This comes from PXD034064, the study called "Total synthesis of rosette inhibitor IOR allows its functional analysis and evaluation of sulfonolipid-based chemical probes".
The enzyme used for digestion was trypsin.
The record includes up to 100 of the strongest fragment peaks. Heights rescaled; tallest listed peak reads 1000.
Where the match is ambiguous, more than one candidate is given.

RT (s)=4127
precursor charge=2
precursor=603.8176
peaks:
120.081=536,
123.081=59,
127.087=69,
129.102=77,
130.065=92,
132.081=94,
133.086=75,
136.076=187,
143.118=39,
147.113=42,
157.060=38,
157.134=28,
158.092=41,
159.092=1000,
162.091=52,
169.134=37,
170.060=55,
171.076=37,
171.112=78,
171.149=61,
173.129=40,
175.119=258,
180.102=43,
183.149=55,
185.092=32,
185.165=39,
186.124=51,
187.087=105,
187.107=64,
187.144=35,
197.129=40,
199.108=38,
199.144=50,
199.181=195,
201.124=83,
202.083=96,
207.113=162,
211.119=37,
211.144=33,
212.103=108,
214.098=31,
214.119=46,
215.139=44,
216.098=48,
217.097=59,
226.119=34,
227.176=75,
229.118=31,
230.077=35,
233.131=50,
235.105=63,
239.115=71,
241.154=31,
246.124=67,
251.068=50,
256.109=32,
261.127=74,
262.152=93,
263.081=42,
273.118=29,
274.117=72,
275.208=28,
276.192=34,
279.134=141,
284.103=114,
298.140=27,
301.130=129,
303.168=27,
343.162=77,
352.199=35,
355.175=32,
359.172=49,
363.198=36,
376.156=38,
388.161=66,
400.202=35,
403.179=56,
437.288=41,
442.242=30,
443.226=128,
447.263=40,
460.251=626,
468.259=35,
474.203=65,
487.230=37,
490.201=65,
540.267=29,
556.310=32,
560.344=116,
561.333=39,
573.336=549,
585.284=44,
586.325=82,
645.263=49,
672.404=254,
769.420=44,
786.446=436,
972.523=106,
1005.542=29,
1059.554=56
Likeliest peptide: FSWNVLPTSR (confident)
Mass error: +1.1 ppm
Bond coverage: 9 of 9
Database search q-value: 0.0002
From protein: Protein transport protein SEC23 (PTSG_01526, F2U0L5)
Residues: 19-28
Taxon: Salpingoeca rosetta
Order not shown by the fragments: none
Identified fragments: y1 175.119, y2 262.152, y3 363.198, y4 460.251, y5 573.336, y6 672.404, y7 786.446, y8 972.523, y9 1059.554, b2 235.105, y1-17 158.092, y4-18 442.242, y4-17 443.226, y5-17 556.310, y7-17 769.420, b2-18 217.097, b3-18 403.179, a2 207.113, internal PT-28 171.112, internal LP-28 183.149, internal NV-28 186.124, internal PT 199.108, internal LP 211.144, internal NV 214.119, internal SW-28 246.124, internal SW-18 256.109, internal SW 274.117, internal WN 301.130, internal SWN 388.161, internal SWNV 487.230, F immonium 120.081, W immonium 159.092